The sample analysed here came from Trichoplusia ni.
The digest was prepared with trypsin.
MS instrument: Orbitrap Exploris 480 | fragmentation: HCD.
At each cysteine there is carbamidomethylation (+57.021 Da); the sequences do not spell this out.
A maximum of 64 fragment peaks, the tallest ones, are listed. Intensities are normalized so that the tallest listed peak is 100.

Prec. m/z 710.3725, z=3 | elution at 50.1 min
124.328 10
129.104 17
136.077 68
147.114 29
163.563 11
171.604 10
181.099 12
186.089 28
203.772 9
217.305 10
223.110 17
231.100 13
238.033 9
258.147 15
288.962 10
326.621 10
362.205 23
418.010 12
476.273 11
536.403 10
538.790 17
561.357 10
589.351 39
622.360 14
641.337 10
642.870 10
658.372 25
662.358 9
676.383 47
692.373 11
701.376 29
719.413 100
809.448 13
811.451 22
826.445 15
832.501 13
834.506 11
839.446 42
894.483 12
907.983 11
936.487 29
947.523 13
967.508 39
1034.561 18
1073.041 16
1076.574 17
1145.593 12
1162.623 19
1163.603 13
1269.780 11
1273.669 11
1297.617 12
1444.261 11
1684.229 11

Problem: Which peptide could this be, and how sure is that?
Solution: FRSVVSYQQSDLPLFSQK 99%

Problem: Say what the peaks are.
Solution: [(147.11, "y1+ +K"), (362.21, "y3+ +SQ"), (622.36, "y5+ +LF"), (719.41, "y6+ +P"), (832.50, "y7+ +L"), (947.52, "y8+ +D"), (1034.56, "y9+ +S"), (1162.62, "y10+ +Q"), (589.35, "b5+"), (676.38, "b6+ +S"), (839.45, "b7+ +Y"), (967.51, "b8+ +Q"), (1297.62, "b11+ +QSD"), (129.10, "y1-H2O+"), (258.15, "y2-NH3+"), (1145.59, "y10-NH3+"), (658.37, "b6-H2O+"), (561.36, "a5+"), (811.45, "a7+"), (136.08, "imm. Y")]